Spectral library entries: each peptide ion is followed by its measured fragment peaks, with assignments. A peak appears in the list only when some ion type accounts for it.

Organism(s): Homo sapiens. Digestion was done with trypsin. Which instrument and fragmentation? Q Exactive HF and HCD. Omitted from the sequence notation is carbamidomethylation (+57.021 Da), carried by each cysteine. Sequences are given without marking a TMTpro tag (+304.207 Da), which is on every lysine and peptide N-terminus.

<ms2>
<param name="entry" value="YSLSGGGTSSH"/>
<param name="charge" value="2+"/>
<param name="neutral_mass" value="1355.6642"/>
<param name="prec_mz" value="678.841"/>
<mass>156.077 110.072 243.109 225.098 555.311 468.278 668.395 755.427 305.215 926.493 330.141 869.471 689.286 602.254 1027.543 440.283 812.449 640.400 650.385 1114.575 889.400 1183.589 545.232 1096.564 999.546 537.300 431.189 488.211 1009.530 1086.576 312.130 584.243 737.415</mass>
<height>100 57 26 16 16 16 14 11 11 11 10 8 8 6 6 6 6 4 4 4 4 4 3 3 3 3 3 3 3 2 2 2 2</height>
<assignment>"y1+" "immonium H" "y2+" "y2-H2O+" "b2+" "b1+" "b3+" "b4+" "whole tag" "b7+" "y3+" "b6+" "y8+" "y7+" "b8+" "a1+" "b5+" "a3+" "b3-H2O+" "b9+" "y10+" "b10-H2O+" "y6+" "b9-H2O+" "a8+" "b2-H2O+" "y4+" "y5+" "b8-H2O+" "a9+" "y3-H2O+" "y7-H2O+" "b4-H2O+"</assignment>
</ms2>
How sure: near certain

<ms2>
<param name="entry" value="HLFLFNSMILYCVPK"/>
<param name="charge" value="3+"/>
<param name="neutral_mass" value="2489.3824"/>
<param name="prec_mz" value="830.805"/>
<mass>548.374 573.827 573.326 582.331 451.321 408.259 538.815 639.347 351.717 702.427 815.512 638.847 555.358 442.274 305.215 647.441 481.794 807.474 963.582 970.537 648.354 120.081 962.580 136.076 647.852 278.182 274.691 324.102 1076.622 202.082 414.279 1294.692 261.160</mass>
<height>100 44 40 35 25 16 16 15 15 15 14 11 11 11 9 9 8 6 6 6 6 5 5 5 5 4 3 3 3 3 2 2 2</height>
<assignment>"y2+" "b7-H2O++ isotope" "b7-H2O++" "b7++" "y1+" "b4++" "b6++" "b8-H2O++ isotope" "b3++" "b3+" "b4+" "b8-H2O++" "b2+" "b1+" "whole tag" "y3+" "b5++" "y4+" "b5+ isotope" "y5+" "b8++ isotope" "immonium F" "b5+" "immonium Y" "b8++" "b2++" "y2++" "internal YC" "b6+" "internal NS" "a1+" "b8+" "internal LF"</assignment>
</ms2>
How sure: near certain

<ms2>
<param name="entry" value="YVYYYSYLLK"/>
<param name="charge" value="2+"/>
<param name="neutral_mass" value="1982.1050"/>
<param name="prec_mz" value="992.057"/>
<mass>468.279 451.320 567.347 564.405 893.475 730.411 305.215 677.491 440.283 927.585 1056.539 1288.625 1143.569 1090.648 1419.716 136.076 1253.710 539.352 1306.635 1125.561 840.551 702.412 1028.541 1416.764 865.477 426.204</mass>
<height>100 99 61 55 46 45 35 31 31 20 19 19 16 16 15 14 13 13 12 12 12 11 9 9 7 5</height>
<assignment>"b1+" "y1+" "b2+" "y2+" "b4+" "b3+" "whole tag" "y3+" "a1+" "y5+" "b5+" "b7-H2O+" "b6+" "y6+" "b8+" "immonium Y" "y7+" "a2+" "b7+" "b6-H2O+" "y4+" "a3+" "a5+" "y8+" "a4+" "internal VYY"</assignment>
</ms2>
How sure: very likely